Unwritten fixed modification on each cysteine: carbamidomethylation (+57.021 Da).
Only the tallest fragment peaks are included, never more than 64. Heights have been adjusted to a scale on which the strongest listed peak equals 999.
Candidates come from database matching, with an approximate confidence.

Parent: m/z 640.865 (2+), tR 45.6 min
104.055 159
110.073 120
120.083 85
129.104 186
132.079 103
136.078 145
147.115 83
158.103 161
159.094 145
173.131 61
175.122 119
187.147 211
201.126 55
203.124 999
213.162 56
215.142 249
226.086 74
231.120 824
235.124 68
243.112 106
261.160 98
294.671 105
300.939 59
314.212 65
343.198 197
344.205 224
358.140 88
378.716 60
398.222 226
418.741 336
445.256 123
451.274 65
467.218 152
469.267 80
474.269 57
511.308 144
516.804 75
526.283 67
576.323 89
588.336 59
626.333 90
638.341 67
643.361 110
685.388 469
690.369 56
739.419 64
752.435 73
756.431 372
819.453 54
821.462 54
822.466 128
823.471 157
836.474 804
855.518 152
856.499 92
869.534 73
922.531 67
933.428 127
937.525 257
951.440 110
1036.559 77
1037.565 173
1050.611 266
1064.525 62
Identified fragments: y1 at 147.115; y2 at 261.160; y3 at 398.222; y4 at 511.308; y5 at 626.333; y6 at 739.419; y7 at 836.474; y7 2+ at 418.741; y8 at 937.525; y8 2+ at 469.267; y9 at 1050.611; b2 at 231.120; b3 at 344.205; b4 at 445.256; y1-H2O at 129.104; y7-NH3 at 819.453; y9-H2O 2+ at 516.804; a2 at 203.124; internal LT-CO at 187.147; internal VL at 213.162; internal LT at 215.142; internal VLT at 314.212; internal PLDIH at 576.323; internal PLDIHN at 690.369; M immonium at 104.055; H immonium at 110.073
Candidates, best first: {"MVLTPLDIHNK": 0.99}
Calculated mass: 1279.6958 Da
Intensity explained: 57%
Cleavages seen: 9 of 10
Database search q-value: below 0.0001
Measured neutral mass: 1279.715 Da
Order not fixed by the main ion series: M1-V2

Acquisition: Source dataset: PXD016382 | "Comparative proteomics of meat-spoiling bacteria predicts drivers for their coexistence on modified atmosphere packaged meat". Sample conditions: material: bacterial cells; medium: meat simulation medium; time: exponential growth phase. Protein cleavage by trypsin. Precursors were fragmented using HCD; instrument: Q Exactive HF-X.